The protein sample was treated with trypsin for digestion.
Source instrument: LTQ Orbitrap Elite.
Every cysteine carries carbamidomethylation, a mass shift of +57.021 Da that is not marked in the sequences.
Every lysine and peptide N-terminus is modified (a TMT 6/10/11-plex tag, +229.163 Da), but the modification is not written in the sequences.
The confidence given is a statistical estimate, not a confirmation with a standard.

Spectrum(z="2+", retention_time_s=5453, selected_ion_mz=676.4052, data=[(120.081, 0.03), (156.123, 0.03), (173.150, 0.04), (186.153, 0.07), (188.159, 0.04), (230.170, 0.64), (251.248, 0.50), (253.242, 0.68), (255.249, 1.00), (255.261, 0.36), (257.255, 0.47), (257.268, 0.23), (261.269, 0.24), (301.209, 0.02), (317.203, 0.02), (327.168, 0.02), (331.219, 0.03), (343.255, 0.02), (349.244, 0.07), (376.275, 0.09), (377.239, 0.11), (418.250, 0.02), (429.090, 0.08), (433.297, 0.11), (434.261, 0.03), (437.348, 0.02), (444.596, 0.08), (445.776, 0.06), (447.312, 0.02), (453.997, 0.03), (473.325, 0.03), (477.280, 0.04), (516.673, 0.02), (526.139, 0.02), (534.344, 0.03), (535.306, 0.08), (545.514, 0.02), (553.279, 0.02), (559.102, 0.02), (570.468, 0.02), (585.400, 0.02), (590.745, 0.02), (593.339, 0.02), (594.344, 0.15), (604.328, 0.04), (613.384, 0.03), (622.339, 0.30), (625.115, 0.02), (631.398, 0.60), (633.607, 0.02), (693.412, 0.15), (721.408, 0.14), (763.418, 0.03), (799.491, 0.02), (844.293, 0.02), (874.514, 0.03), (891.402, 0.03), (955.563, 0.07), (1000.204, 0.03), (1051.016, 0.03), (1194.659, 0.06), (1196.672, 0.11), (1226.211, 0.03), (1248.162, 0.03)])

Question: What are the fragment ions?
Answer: 376.28 (y1) | 433.30 (y2) | 534.34 (y3) | 631.40 (y4) | 874.51 (y7) | 377.24 (b1) | 535.31 (b3) | 622.34 (b4) | 721.41 (b5) | 613.38 (y4-H2O) | 799.49 (y6-H2O) | 604.33 (b4-H2O) | 349.24 (a1) | 594.34 (a4) | 693.41 (a5) | 120.08 (immonium F) | 230.17 (intact tag)

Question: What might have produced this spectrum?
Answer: FTGSVPTGK (prob. 0.99)

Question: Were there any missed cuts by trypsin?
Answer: None were missed.

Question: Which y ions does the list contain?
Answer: y1, y2, y3, y4 and y7.